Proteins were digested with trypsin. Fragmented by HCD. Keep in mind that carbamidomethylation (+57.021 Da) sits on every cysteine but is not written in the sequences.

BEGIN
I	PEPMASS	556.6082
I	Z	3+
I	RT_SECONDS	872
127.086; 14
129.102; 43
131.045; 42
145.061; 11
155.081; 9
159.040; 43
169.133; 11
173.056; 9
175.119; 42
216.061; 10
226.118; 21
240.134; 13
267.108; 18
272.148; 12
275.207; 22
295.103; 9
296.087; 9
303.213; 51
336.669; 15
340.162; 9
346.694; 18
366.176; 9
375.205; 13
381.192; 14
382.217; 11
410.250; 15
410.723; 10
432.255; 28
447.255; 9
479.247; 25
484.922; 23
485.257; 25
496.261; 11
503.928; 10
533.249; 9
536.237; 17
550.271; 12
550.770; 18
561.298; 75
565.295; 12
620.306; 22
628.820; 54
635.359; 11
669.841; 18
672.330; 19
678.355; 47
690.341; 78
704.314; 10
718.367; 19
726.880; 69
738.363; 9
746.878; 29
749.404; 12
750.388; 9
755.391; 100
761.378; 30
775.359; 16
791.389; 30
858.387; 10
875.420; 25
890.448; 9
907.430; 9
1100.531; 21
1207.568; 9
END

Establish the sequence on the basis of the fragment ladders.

The precursor is at m/z 556.6082, its charge is 3+, and its neutral mass is 1666.803 Da.

y series (read from the C-terminus; start 19.018, water plus a proton):
y1 175.119: +156.101 = R
y2 303.213: +128.094 = K
y3 432.255: +129.042 = E
y4 561.298: +129.043 = E
y5 690.341: +129.043 = E
y6 761.378: +71.037 = A
y7 875.420: +114.042 = N
y9 1100.531: +225.111 = a gap that fits P + Q (order open)
Step from the final y ion to the whole peptide (MH+): 567.28 = an unread stretch

b ladder, starting at 1.007 for a proton, read from the N-terminus:
b1 159.040: +158.033 = D with the terminal +43.01
b2 216.061: +57.021 = G
b? 907.430: +691.369 = an unread stretch

Given the precursor mass, the b ion at 216.061 and the y ion at 1100.531 break bonds that are 352.23 apart: an unread stretch

Together the steps give (+43.01)-DG[352.23][225.111]NAEEEKR, with each open stretch written as its mass.

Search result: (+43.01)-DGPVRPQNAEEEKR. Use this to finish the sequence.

Gap 352.23 -> PVR (352.222)
Gap 225.111 -> PQ (225.111)
Calculated mass 1666.802 Da; observed 1666.803 Da.

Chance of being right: 99%
Ion assignments:
  755.391 y13++
  690.341 y5
  561.298 y4
  726.880 y12++
  628.820 y10++
  303.213 y2
  678.355 y11++
  159.040 b1
  131.045 a1
  175.119 y1
  761.378 y6
  746.878 y13-NH3++
  432.255 y3
  875.420 y7
  485.257 y12+++ isotope
  484.922 y12+++
  620.306 y10-NH3++
  1100.531 y9
  226.118 PQ internal
  718.367 y12-NH3++
  672.330 y5-H2O
  669.841 y11-NH3++
  550.770 y9++
  336.669 y5-H2O++
  410.250 GPVR internal
  381.192 y6++
  127.086 GP-CO internal
  550.271 b5-H2O
  272.148 y4-H2O++
  382.217 RPQ internal
  496.261 RPQN internal
  216.061 b2
  858.387 y7-NH3
  503.928 y13+++
  155.081 GP internal
  295.103 b3-H2O
  340.162 PQN internal
  907.430 b8